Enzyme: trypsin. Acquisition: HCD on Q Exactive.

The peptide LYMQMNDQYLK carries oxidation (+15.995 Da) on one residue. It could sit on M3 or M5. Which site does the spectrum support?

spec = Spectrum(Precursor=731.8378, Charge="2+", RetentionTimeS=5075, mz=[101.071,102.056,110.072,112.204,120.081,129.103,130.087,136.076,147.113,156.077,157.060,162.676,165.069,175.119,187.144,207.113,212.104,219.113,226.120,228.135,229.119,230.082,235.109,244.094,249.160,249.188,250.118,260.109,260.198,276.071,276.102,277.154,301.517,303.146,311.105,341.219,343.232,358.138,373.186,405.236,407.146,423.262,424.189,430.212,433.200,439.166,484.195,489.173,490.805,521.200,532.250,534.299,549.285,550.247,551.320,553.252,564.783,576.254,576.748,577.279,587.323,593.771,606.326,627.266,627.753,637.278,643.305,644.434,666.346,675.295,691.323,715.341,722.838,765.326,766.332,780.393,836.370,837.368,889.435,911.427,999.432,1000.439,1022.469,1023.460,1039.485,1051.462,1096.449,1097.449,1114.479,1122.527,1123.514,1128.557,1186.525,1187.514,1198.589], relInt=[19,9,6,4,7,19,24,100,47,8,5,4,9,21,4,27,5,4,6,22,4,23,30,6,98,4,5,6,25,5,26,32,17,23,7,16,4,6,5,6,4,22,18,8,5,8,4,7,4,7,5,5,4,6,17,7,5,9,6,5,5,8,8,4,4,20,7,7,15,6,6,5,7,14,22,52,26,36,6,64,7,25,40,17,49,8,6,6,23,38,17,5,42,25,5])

Placement on M3 fits b3 at 424.189, y7 at 911.427 and y8 at 1039.485; placement on M5 does not. M3 carries the modification: LYM[Oxidation]QMNDQYLK.

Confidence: firm
Fragment ions: [(136.08, "imm(Y)"), (249.16, "a2"), (911.43, "y7"), (780.39, "y6"), (1039.49, "y8"), (147.11, "y1"), (1186.53, "y9"), (1022.47, "y8-NH3"), (1122.53, "y9-CH4SO"), (277.15, "b2"), (276.10, "M[Oxidation]Q internal"), (260.20, "y2"), (130.09, "y1-NH3"), (423.26, "y3"), (129.10, "y1-H2O"), (101.07, "imm(Q)"), (424.19, "b3"), (551.32, "y4"), (666.35, "y5"), (593.77, "y9++"), (439.17, "YM[Oxidation]Q internal"), (521.20, "NDQY internal"), (722.84, "parent-H2O++"), (311.11, "YM[Oxidation] internal"), (244.09, "DQ internal"), (358.14, "NDQ internal"), (675.30, "y10++"), (260.11, "QM internal"), (534.30, "y4-NH3")]